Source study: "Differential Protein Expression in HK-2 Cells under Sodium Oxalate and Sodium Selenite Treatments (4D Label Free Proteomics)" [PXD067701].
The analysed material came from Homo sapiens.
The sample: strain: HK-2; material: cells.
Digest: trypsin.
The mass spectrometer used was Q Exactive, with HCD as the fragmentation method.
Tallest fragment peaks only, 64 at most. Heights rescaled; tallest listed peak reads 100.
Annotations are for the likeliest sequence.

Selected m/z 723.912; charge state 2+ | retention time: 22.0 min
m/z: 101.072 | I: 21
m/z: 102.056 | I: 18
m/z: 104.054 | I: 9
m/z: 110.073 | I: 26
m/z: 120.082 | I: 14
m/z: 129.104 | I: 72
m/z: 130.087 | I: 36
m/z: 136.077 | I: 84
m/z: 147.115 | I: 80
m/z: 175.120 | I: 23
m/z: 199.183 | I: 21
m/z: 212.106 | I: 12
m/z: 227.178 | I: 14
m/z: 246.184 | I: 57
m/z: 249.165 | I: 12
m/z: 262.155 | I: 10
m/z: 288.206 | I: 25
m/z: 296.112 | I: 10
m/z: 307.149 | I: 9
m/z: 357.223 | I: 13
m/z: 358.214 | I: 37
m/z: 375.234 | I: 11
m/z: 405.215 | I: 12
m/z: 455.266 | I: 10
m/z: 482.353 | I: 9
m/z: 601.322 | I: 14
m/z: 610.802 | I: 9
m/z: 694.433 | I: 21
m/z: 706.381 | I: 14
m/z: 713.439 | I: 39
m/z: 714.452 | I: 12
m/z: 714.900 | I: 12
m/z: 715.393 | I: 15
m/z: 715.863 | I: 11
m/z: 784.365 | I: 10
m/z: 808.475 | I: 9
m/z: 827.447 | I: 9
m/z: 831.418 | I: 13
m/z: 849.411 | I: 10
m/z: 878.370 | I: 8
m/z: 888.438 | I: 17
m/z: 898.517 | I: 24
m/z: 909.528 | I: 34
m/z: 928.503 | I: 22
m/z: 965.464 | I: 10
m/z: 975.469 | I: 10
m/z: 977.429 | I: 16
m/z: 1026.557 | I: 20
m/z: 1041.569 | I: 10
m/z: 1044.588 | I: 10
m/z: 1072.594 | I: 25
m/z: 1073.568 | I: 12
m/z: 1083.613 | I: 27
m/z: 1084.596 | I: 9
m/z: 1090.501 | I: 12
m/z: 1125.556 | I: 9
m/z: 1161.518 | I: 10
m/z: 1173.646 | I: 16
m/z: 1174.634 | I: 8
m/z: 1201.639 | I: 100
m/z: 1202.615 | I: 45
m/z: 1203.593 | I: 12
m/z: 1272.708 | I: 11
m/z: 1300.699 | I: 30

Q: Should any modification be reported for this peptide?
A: Modifications to report: none.

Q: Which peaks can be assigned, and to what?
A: y1 = 147.115, y2 = 246.184, y3 = 375.234, y8 = 965.464, b2 = 227.178, b4 = 482.353, b6 = 694.433, b7 = 808.475, b8 = 909.528, b8^2 = 455.266, b9 = 1072.594, b10 = 1201.639, b10^2 = 601.322, b11 = 1300.699, y1-H2O = 129.104, y1-NH3 = 130.087, y3-H2O = 357.223, y10-H2O = 1202.615, a2 = 199.183, a10 = 1173.646, a11 = 1272.708, parent-H2O^2 = 714.900, parent-NH3^2 = 715.393, E immonium = 102.056, Y immonium = 136.077

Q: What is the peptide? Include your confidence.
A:
* LIVRPDNTYEVK: high, 99%

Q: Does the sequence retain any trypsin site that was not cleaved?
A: Missed sites: 0.